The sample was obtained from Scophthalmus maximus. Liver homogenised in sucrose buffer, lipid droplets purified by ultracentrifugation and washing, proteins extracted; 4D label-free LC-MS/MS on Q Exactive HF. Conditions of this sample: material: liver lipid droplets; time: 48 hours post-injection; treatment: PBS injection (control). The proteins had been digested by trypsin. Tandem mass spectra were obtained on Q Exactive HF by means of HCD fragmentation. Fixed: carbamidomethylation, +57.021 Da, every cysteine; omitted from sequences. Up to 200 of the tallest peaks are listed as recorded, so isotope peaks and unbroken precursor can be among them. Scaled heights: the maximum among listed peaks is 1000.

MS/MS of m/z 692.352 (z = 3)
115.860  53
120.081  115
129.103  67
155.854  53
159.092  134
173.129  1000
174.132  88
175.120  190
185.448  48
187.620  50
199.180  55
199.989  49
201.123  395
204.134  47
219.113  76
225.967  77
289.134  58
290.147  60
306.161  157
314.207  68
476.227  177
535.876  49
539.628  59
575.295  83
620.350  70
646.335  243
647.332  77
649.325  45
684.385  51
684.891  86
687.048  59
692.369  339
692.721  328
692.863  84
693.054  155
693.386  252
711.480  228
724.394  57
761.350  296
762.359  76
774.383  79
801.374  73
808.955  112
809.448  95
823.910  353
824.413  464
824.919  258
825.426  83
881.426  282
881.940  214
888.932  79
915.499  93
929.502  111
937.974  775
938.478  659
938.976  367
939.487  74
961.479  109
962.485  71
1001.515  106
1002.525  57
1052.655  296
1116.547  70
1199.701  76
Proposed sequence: SILDVRPAFDSLDAVWDR [0.90]
Mods: none; Elemental formula: C93H143N25O29; Matched intensity: 62%; Backbone bonds with an ion: 11 of 17; Measured neutral mass: 2074.034 Da; Specificity: one end was not made by the enzyme
Fragment matches: 173.129 a2; 937.974 y16++; 938.478 y16++ 13C; 824.413 y14++ 13C; 201.123 b2; 938.976 y16++ 13C2; 823.910 y14++; 761.350 y6; 881.426 y15++; 824.919 y14++ 13C2; 646.335 y5; 175.120 y1; 476.227 y3; 159.092 imm. W; 120.081 imm. F; 961.479 y8; 174.132 a2 13C; 825.426 y14++ 13C3; 575.295 y4; 774.383 y13++; 647.332 y5 13C; 762.359 y6 13C; 219.113 internal AF; 962.485 y8 13C; 314.207 b3; 290.147 y2